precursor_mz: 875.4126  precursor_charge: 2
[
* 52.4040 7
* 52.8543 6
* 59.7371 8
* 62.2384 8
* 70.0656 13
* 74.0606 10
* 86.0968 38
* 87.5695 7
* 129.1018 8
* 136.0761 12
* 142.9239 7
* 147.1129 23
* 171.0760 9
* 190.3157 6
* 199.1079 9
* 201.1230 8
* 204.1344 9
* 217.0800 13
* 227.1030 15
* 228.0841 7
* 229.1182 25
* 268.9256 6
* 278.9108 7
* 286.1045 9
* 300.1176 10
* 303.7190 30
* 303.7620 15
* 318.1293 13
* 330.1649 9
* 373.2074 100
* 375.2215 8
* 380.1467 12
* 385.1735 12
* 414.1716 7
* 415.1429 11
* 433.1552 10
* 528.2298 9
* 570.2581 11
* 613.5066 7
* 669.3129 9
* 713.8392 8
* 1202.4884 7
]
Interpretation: IDTSEYPTGENAVPEK
How sure: probable
Mods: none
Monoisotopic mass: 1748.8105 Da
Backbone bonds with an ion: 4 of 15
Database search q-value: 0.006
From protein: Small membrane protein (FTRO_0020100, A0A3F3GZ73)
Organism: Fructobacillus tropaeoli
Precursor neutral mass: 1748.811 Da
Order taken from the database: I1-D2, S4-V13, P14-E15
Peak labels: imm(P) at 70.07 | imm(T) at 74.06 | imm(L/I) at 86.10 | y1-H2O at 129.10 | imm(Y) at 136.08 | y1 at 147.11 | internal PT at 199.11 | a2 at 201.12 | internal DT at 217.08 | internal PE at 227.10 | b2 at 229.12 | internal TSE-H2O at 300.12 | internal TSE at 318.13 | b3 at 330.16 | y3 at 373.21 | internal SEY at 380.15 | internal PTGE at 385.17 | internal DTSE at 433.16 | b5-H2O at 528.23

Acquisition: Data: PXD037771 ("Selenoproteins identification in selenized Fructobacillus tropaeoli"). The analysed material came from Fructobacillus tropaeoli. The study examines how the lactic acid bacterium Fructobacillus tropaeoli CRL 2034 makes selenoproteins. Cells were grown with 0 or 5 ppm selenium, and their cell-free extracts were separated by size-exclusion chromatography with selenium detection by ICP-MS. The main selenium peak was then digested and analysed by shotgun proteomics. Proteolytic enzyme: trypsin. The measurements used Q Exactive HF as the mass spectrometer and HCD for fragmentation.